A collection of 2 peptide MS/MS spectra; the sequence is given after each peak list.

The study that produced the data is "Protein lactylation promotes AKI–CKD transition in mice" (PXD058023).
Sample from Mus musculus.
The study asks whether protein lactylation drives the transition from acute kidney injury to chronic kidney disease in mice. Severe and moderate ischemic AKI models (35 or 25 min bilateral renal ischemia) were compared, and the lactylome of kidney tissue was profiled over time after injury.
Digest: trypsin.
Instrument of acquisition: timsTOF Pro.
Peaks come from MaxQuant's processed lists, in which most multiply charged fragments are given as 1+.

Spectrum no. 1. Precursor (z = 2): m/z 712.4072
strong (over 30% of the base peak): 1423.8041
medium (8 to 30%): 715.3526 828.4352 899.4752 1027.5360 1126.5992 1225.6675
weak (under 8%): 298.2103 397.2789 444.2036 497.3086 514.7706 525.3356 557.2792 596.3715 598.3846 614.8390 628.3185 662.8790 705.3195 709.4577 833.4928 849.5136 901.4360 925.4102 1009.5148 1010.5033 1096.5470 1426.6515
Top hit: VVVVQAISALC[+57.0215]HK
Confidence: almost certain, 99%
Precursor error: -1.3 ppm
Explained intensity: 92%
Protein: Coatomer subunit gamma-2 (Copg2, Q9QXK3)
Ion assignments: 444.2036 = y3 | 557.2792 = y4 | 628.3185 = y5 | 715.3526 = y6 | 828.4352 = y7 | 899.4752 = y8 | 1027.5360 = y9 | 1126.5992 = y10 | 1225.6675 = y11 | 662.8790 = y12^2+ | 298.2103 = b3 | 397.2789 = b4 | 525.3356 = b5 | 596.3715 = b6 | 709.4577 = b7 | 1009.5148 = y9-18 | 1010.5033 = y9-17 | 849.5136 = b9-18 | 1423.8041 = precursor

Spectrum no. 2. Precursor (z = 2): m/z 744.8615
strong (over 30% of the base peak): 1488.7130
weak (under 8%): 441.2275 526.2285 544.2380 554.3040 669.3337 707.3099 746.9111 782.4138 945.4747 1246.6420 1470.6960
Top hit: YM[+15.9949]APEVLDEHIR
Confidence: highly likely, 90%
Precursor error: +0.4 ppm
Explained intensity: 88%
Protein: Activin receptor type-1-like (Acvrl1, Q61288)
Ion assignments: 554.3040 = y4 | 669.3337 = y5 | 782.4138 = y6 | 707.3099 = b6 | 544.2380 = b5-64 | 1488.7130 = precursor